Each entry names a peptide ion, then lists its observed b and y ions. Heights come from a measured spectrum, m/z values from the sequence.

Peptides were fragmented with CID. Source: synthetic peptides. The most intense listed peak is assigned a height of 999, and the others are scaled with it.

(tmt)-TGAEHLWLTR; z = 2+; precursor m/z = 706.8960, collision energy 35
276.167 / 80 [y2]; 331.218 / 200 [b1]; 344.711 / 40 [y5^2+]; 363.193 / 440 [b5^2+]; 388.239 / 100 [b2]; 389.251 / 140 [y3];
413.240 / 30 [y6^2+]; 419.735 / 599 [b6^2+]; 459.276 / 270 [b3]; 477.761 / 90 [y7^2+]; 513.280 / 529 [y8^2+]; 541.791 / 140 [y9^2+];
569.316 / 669 [b8^2+]; 575.330 / 380 [y4]; 588.319 / 999 [b4]; 619.840 / 160 [b9^2+]; 688.414 / 649 [y5]; 725.378 / 430 [b5];
825.473 / 989 [y6]; 838.462 / 579 [b6]; 954.516 / 210 [y7]; 1024.541 / 290 [b7]; 1025.553 / 250 [y8]; 1082.574 / 589 [y9];
1137.625 / 190 [b8]; 1238.673 / 190 [b9]

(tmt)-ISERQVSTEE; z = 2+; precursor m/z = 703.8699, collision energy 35
277.103 / 10 [y2]; 343.254 / 100 [b1]; 378.151 / 10 [y3]; 422.248 / 90 [b5^2+]; 430.286 / 50 [b2]; 465.183 / 30 [y4];
471.782 / 110 [b6^2+]; 515.298 / 60 [b7^2+]; 532.746 / 20 [y9^2+]; 559.329 / 170 [b3]; 564.251 / 10 [y5]; 565.822 / 190 [b8^2+];
630.343 / 999 [b9^2+]; 715.430 / 50 [b4]; 843.489 / 20 [b5]; 848.411 / 160 [y7]; 942.557 / 60 [b6]; 977.453 / 40 [y8];
1029.589 / 40 [b7]; 1064.485 / 230 [y9]; 1130.637 / 10 [b8]

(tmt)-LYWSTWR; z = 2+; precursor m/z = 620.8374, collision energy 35
175.119 / 40 [y1]; 343.254 / 460 [b1]; 361.198 / 90 [y2]; 462.246 / 70 [y3]; 506.318 / 390 [b2]; 549.278 / 160 [y4];
692.397 / 380 [b3]; 735.357 / 430 [y5]; 779.429 / 380 [b4]; 880.477 / 779 [b5]; 898.421 / 999 [y6]; 1066.556 / 180 [b6]

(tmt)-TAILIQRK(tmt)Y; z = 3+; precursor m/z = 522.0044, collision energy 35
331.218 / 80 [b1]; 348.224 / 60 [y3^2+]; 402.255 / 200 [b2]; 412.253 / 100 [y4^2+]; 468.795 / 120 [y5^2+]; 515.339 / 420 [b3];
525.337 / 40 [y6^2+]; 539.339 / 500 [y2]; 581.879 / 160 [y7^2+]; 617.398 / 380 [y8^2+]; 628.423 / 999 [b4]; 695.440 / 300 [y3];
741.507 / 260 [b5]; 823.499 / 40 [y4]; 869.566 / 60 [b6]; 1049.667 / 40 [y6]

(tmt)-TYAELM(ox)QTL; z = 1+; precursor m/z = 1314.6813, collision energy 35
494.281 / 160 [b2]; 565.318 / 240 [b3]; 694.361 / 769 [b4]; 807.445 / 999 [b5]; 821.407 / 10 [y7]; 954.480 / 559 [b6];
984.471 / 60 [y8]; 1082.539 / 759 [b7]; 1183.587 / 909 [b8]

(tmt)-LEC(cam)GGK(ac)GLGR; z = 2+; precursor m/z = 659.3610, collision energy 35
232.140 / 40 [y2]; 315.190 / 180 [y6^2+]; 343.254 / 330 [b1]; 345.224 / 50 [y3]; 402.246 / 110 [y4]; 423.716 / 10 [y8^2+];
458.742 / 40 [b6^2+]; 472.297 / 500 [b2]; 487.252 / 30 [b7^2+]; 488.237 / 100 [y9^2+]; 543.794 / 30 [b8^2+]; 572.352 / 70 [y5];
629.373 / 999 [y6]; 632.328 / 170 [b3]; 686.394 / 160 [y7]; 689.349 / 60 [b4]; 746.370 / 100 [b5]; 846.425 / 330 [y8];
916.476 / 170 [b6]; 973.497 / 160 [b7]; 975.468 / 390 [y9]; 1086.582 / 50 [b8]; 1143.603 / 100 [b9]

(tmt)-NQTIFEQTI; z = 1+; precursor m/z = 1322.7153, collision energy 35
472.272 / 140 [b2]; 573.319 / 270 [b3]; 686.403 / 569 [b4]; 833.472 / 490 [b5]; 851.451 / 20 [y7]; 962.514 / 949 [b6];
979.509 / 100 [y8]; 1090.573 / 999 [b7]; 1191.621 / 739 [b8]

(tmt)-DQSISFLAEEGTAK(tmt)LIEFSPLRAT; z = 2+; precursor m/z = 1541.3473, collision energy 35
473.256 / 80 [b2]; 557.341 / 90 [y5]; 560.288 / 200 [b3]; 644.373 / 120 [y6]; 673.372 / 240 [b4]; 760.404 / 270 [b5];
791.441 / 380 [y7]; 867.012 / 60 [y14^2+]; 907.472 / 340 [b6]; 920.484 / 280 [y8]; 931.533 / 50 [y15^2+]; 968.525 / 50 [b14^2+];
996.054 / 40 [y16^2+]; 1020.556 / 529 [b7]; 1025.067 / 30 [b15^2+]; 1031.573 / 70 [y17^2+]; 1033.568 / 180 [y9]; 1081.609 / 30 [b16^2+];
1088.115 / 50 [y18^2+]; 1091.593 / 350 [b8]; 1146.652 / 380 [y10]; 1161.649 / 60 [y19^2+]; 1205.165 / 180 [y20^2+]; 1219.665 / 50 [b18^2+];
1220.636 / 420 [b9]; 1261.707 / 90 [y21^2+]; 1263.181 / 50 [b19^2+]; 1305.223 / 90 [y22^2+]; 1349.679 / 410 [b10]; 1368.249 / 50 [b21^2+];
1369.252 / 999 [y23^2+]; 1406.700 / 90 [b11]; 1446.300 / 350 [b22^2+]; 1481.818 / 250 [b23^2+]; 1503.910 / 250 [y11]; 1507.748 / 60 [b12];
1574.947 / 200 [y12]; 1578.785 / 40 [b13]; 1675.994 / 120 [y13]; 1733.016 / 719 [y14]; 1862.058 / 440 [y15]; 1936.043 / 200 [b14];
1991.101 / 280 [y16]

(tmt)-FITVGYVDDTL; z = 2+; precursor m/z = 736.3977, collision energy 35
233.150 / 71 [y2]; 377.239 / 143 [b1]; 463.203 / 214 [y4]; 490.323 / 500 [b2]; 562.272 / 642 [y5]; 591.370 / 285 [b3];
690.439 / 785 [b4]; 725.335 / 143 [y6]; 747.460 / 143 [b5]; 782.357 / 500 [y7]; 881.425 / 214 [y8]; 910.524 / 999 [b6];
982.473 / 357 [y9]; 1009.592 / 713 [b7]; 1124.619 / 71 [b8]; 1239.646 / 143 [b9]

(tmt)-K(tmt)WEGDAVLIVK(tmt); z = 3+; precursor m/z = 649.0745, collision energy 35
294.718 / 20 [y3^2+]; 376.276 / 200 [y1]; 387.257 / 20 [b2^2+]; 451.779 / 150 [b3^2+]; 475.344 / 430 [y2]; 480.289 / 30 [b4^2+];
537.803 / 839 [b5^2+]; 573.321 / 669 [b6^2+]; 587.428 / 40 [b1]; 588.428 / 380 [y3]; 622.856 / 999 [b7^2+]; 679.398 / 919 [b8^2+];
679.898 / 130 [y10^2+]; 701.512 / 360 [y4]; 735.940 / 390 [b9^2+]; 785.474 / 120 [b10^2+]; 800.581 / 80 [y5]; 871.618 / 240 [y6];
1043.666 / 40 [y8]; 1074.598 / 20 [b5]; 1145.635 / 20 [b6]; 1244.704 / 30 [b7]; 1357.788 / 10 [b8]; 1358.788 / 20 [y10]

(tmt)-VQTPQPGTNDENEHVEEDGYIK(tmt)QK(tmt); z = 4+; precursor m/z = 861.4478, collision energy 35
329.239 / 66 [b1]; 376.276 / 79 [y1]; 431.300 / 39 [y3^2+]; 457.297 / 105 [b2]; 480.282 / 13 [y8^3+]; 487.842 / 53 [y4^2+];
504.334 / 105 [y2]; 556.319 / 26 [y10^3+]; 558.345 / 263 [b3]; 569.373 / 26 [y5^2+]; 597.884 / 683 [y6^2+]; 602.005 / 223 [y11^3+];
645.019 / 53 [y12^3+]; 655.398 / 118 [b4]; 683.034 / 118 [y13^3+]; 719.919 / 486 [y8^2+]; 726.048 / 210 [y14^3+]; 764.390 / 79 [y15^3+];
783.456 / 802 [b5]; 784.440 / 999 [y9^2+]; 802.404 / 118 [y16^3+]; 833.974 / 539 [y10^2+]; 836.087 / 158 [y17^3+]; 880.509 / 92 [b6];
887.445 / 880 [y19^3+]; 888.921 / 263 [b14^2+]; 902.504 / 210 [y11^2+]; 930.131 / 66 [y20^3+]; 937.530 / 53 [b7]; 938.455 / 210 [b15^2+];
962.482 / 145 [y21^3+]; 967.025 / 105 [y12^2+]; 974.676 / 26 [y4]; 980.486 / 53 [b22^3+]; 996.165 / 92 [y22^3+]; 1002.977 / 79 [b16^2+];
1023.172 / 26 [b23^3+]; 1024.047 / 105 [y13^2+]; 1038.578 / 92 [b8]; 1067.498 / 79 [b17^2+]; 1088.568 / 118 [y14^2+]; 1125.011 / 289 [b18^2+];
1137.740 / 39 [y5]; 1146.081 / 53 [y15^2+]; 1152.621 / 26 [b9]; 1153.522 / 39 [b19^2+]; 1194.761 / 105 [y6]; 1203.103 / 145 [y16^2+];
1235.054 / 13 [b20^2+]; 1253.627 / 26 [y17^2+]; 1267.648 / 118 [b10]; 1282.137 / 39 [y18^2+]; 1291.596 / 26 [b21^2+]; 1309.788 / 13 [y7];
1330.664 / 302 [y19^2+]; 1394.693 / 13 [y20^2+]; 1396.691 / 53 [b11]; 1493.743 / 26 [y22^2+]; 1510.734 / 39 [b12]; 1567.873 / 26 [y9];
1639.776 / 79 [b13]

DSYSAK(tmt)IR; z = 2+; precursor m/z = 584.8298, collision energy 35
175.119 / 20 [y1]; 402.269 / 20 [y5^2+]; 441.232 / 10 [b6^2+]; 483.800 / 40 [y6^2+]; 497.774 / 10 [b7^2+]; 527.316 / 999 [y7^2+];
716.498 / 10 [y4]; 803.530 / 20 [y5]; 881.457 / 30 [b6]; 966.593 / 10 [y6]; 994.541 / 50 [b7]

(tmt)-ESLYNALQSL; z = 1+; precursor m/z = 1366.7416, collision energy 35
446.245 / 205 [b2]; 531.314 / 128 [y5]; 559.329 / 384 [b3]; 722.392 / 461 [b4]; 808.420 / 51 [y7]; 836.435 / 794 [b5];
907.472 / 999 [b6]; 1020.556 / 897 [b7]; 1148.615 / 743 [b8]; 1235.647 / 205 [b9]